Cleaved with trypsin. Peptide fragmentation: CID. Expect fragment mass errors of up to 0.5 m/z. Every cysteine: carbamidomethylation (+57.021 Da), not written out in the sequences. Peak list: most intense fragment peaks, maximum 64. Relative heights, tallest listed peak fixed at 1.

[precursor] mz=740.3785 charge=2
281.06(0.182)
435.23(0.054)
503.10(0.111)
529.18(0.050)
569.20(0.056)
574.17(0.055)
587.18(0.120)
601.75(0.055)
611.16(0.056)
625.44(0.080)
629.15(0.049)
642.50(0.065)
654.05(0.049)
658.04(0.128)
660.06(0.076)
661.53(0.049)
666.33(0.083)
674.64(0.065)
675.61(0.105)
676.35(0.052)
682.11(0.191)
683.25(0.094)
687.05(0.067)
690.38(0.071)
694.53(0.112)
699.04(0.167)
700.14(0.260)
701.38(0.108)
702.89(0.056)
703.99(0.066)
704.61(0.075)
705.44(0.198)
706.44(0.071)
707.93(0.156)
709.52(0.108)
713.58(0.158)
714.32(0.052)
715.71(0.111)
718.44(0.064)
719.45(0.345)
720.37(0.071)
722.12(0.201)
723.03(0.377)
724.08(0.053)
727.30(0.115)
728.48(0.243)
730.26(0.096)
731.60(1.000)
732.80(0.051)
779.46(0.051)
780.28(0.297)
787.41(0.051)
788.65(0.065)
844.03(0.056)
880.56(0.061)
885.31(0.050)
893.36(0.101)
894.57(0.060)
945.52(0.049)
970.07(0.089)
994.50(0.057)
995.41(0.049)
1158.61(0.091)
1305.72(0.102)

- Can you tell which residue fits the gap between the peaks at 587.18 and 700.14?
  The residue matching the gap of 112.96 is leucine or isoleucine (L/I), residue mass 113.08.

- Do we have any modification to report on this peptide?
  Yes, it is modified: cyclisation to pyroglutamate on the N-terminus.

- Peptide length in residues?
  Number of residues: 12.

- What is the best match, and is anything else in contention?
  (pyro)-QFLNTLDTELFR
Assignment confidence: 99%

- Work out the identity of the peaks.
  731.60 precursor-18^2+ | 780.28 y6 | 700.14 b6 | 587.18 b5 | 893.36 y7 | 1158.61 b10 | 994.50 y8 | 611.16 y10^2+ | 569.20 b5-18 | 435.23 y3

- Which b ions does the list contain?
  b5, b6 and b10.

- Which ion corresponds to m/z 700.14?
  m/z: 700.14 | Ion: b6 | Description: the first 6 residues (QFLNTL), charge 1+

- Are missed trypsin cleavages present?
  There are none.